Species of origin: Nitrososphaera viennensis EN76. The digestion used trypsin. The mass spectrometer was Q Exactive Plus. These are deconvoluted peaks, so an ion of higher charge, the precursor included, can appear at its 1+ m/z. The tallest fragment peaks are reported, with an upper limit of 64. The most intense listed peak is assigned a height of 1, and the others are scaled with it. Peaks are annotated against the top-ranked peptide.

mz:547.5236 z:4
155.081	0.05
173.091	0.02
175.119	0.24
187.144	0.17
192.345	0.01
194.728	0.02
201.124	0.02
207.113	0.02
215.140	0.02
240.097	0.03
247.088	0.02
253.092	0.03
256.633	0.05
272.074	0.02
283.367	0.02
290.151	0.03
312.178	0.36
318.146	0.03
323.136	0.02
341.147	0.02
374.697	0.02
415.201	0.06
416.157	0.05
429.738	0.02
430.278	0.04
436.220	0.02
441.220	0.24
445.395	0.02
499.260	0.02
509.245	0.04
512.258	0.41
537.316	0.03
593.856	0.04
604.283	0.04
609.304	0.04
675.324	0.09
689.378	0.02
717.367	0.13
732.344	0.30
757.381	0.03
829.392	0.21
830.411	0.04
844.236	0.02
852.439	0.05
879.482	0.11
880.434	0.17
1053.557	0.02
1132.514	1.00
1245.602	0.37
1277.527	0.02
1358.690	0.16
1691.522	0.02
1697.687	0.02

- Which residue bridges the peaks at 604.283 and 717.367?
  The gap equals 113.084 and corresponds to leucine or isoleucine (L/I), which has a residue mass of 113.084.

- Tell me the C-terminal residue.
  Arginine (R)

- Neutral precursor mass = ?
  It is 2186.065 Da, since (m/z − 1.00728) × 4 gives that value.

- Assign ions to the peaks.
  internal PG	155.081
y1	175.119
internal HD	253.092
y4 2+	256.633
y2	312.178
internal PGY	318.146
y7 2+	415.201
internal YHD	416.157
y3	441.220
b8 2+	509.245
y4	512.258
b5	604.283
y5	675.324
a6	689.378
b6	717.367
y6	732.344
y7	829.392
a7	852.439
b7	880.434
b9	1132.514
b10	1245.602
b11	1358.690

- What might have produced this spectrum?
    FRDNAIYHDILPGYAEHR | secure

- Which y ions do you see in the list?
  y1, y2, y3, y4, y5, y6 and y7.